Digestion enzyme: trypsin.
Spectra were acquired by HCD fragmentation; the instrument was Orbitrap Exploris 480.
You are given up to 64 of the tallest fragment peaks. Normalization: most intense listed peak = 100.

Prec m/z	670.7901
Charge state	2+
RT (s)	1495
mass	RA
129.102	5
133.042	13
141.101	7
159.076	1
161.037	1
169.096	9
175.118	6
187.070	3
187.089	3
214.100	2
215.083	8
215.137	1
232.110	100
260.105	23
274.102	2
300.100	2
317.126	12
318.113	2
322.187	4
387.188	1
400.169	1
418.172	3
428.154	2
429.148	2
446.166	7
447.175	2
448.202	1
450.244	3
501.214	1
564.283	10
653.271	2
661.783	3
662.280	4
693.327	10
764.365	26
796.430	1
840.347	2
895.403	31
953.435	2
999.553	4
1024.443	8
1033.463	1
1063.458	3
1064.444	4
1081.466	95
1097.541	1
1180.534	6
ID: C[+57.0215]VGEMAENQFR, 0.99
Modified residues: carbamidomethylation on C1
Theoretical neutral mass: 1339.5649 Da
Bond coverage: 10 of 10
Observed mass: 1339.566 Da
Order not shown by the fragments: none
Annotated peaks: {"a1": 133.042, "int GE-CO": 159.076, "y1": 175.118, "int GE": 187.070, "a2": 232.110, "b2": 260.105, "b3": 317.126, "y2": 322.187, "a4": 418.172, "b4-H2O": 428.154, "b4": 446.166, "y7++": 448.202, "y3": 450.244, "y4": 564.283, "precursor-H2O++": 661.783, "precursor-H2O++ iso1": 662.280, "y5": 693.327, "y6": 764.365, "y7": 895.403, "y8": 1024.443, "y9-H2O": 1063.458, "y9-NH3": 1064.444, "y9": 1081.466, "y10": 1180.534}